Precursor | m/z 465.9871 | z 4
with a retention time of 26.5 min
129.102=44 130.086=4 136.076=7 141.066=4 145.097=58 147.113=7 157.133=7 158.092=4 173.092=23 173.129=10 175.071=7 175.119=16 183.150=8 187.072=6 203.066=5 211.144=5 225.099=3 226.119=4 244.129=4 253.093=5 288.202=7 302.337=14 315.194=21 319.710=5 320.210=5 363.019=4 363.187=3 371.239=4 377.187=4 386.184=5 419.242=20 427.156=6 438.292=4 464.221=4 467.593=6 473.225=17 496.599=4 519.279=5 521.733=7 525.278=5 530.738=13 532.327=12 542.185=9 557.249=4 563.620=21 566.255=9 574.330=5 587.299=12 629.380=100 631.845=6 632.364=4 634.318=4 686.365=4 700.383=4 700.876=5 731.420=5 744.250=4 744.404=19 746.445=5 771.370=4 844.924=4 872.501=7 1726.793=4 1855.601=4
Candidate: TADSSHDFKKDPLMLR (almost certain, 99%)
Elemental formula: C80H129N23O26S | Mass error: -0.4 ppm | Intensity explained: 61% | Precursor neutral mass: 1859.919 Da
Annotation: y5+ = 629.38 | a2+ = 145.10 | b2+ = 173.09 | y5++ = 315.19 | y14+++ = 563.62 | y3+ = 419.24 | y6+ = 744.40 | y1+ = 175.12 | y15+++ = 587.30 | y4+ = 532.33 | PL-CO internal = 183.15 | y7+ = 872.50 | SS internal = 175.07 | y2+ = 288.20 | y10++ = 631.85 | DSSH internal = 427.16 | AD internal = 187.07 | HD internal = 253.09 | DS internal = 203.07 | PL internal = 211.14 | y13+++ = 525.28 | y9++ = 574.33 | y14++ = 844.92 | y1-NH3+ = 158.09 | y11++ = 700.38 | KD internal = 244.13 | SH internal = 225.10

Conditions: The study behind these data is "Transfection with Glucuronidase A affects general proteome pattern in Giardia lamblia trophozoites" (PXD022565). Taxon: Giardia duodenalis assemblage B. Recorded for this sample: strain: WBC6; material: trophozoites; genotype: wild type (untransfected); medium: modified TYI-S-33. The digest was prepared with trypsin. Spectra from Q Exactive HF, fragmentation method HCD.